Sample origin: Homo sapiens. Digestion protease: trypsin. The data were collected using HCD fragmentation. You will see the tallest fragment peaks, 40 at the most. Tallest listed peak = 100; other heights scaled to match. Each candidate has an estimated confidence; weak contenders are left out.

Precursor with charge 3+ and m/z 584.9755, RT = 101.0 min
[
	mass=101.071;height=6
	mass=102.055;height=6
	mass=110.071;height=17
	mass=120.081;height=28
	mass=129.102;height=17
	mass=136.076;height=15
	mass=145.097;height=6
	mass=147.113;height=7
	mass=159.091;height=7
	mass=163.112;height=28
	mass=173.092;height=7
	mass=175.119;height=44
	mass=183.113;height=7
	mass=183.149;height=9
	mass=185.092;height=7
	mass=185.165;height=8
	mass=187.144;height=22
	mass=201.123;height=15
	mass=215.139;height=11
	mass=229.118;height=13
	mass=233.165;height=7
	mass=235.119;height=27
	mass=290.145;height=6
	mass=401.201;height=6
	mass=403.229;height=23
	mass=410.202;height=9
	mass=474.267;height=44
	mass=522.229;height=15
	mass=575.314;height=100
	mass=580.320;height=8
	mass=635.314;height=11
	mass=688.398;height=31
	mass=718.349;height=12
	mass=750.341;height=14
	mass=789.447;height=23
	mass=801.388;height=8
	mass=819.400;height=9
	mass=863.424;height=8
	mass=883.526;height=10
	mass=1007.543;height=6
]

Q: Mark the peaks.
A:
175.119,y1
290.145,y2
403.229,y3
474.267,y4
575.314,y5
688.398,y6
789.447,y7
229.118,b2
750.341,b7
863.424,b8
201.123,a2
145.097,int TA-28
173.092,int TA
187.144,int LT-28
215.139,int LT
235.119,int PH
401.201,int TGEL
522.229,int PHTGE
635.314,int PHTGEL
102.055,immonium E
110.071,immonium H

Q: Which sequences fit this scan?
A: LDPHTGELTTLTALDR
Chance of being right: 99%

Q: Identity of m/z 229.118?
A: The peak at m/z 229.118 is b2: the first 2 residues (LD), charge 1+.

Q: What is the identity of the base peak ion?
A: For m/z 575.314, the assignment is y5: the last 5 residues (TALDR), charge 1+.

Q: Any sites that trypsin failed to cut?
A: No missed sites.